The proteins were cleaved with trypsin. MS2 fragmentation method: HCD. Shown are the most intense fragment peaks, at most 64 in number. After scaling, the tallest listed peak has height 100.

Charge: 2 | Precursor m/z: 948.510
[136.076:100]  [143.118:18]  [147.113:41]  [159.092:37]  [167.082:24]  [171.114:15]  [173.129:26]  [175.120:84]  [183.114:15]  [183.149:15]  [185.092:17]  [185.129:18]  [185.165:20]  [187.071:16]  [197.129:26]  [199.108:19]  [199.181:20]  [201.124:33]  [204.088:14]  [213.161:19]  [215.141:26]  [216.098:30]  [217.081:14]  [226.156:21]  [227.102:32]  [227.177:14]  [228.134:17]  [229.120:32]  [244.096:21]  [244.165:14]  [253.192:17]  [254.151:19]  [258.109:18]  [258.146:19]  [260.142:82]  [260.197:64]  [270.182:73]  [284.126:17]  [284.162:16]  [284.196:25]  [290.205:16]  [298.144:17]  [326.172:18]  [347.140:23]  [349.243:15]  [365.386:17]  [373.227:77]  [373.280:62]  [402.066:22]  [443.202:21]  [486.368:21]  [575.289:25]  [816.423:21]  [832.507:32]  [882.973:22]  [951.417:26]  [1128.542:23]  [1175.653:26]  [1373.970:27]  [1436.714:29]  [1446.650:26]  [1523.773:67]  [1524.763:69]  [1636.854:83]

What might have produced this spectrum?
MKLSDFNDITNMLLLK
Confidence: 99%

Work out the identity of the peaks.
| m/z | ion |
|---|---|
| 147.113 | y1 |
| 260.142 | b2 |
| 260.197 | y2 |
| 347.140 | int TNM |
| 373.227 | b3 |
| 373.280 | y3 |
| 486.368 | y4 |
| 575.289 | b5 |
| 832.507 | y7 |
| 882.973 | y15(2+) |
| 951.417 | b8 |
| 1523.773 | y13 |
| 1636.854 | y14 |

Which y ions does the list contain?
y1, y2, y3, y4, y7, y13, y14 and y15.

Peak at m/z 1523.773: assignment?
m/z 1523.773 represents y13, namely the last 13 residues (SDFNDITNMLLLK), charge 1+.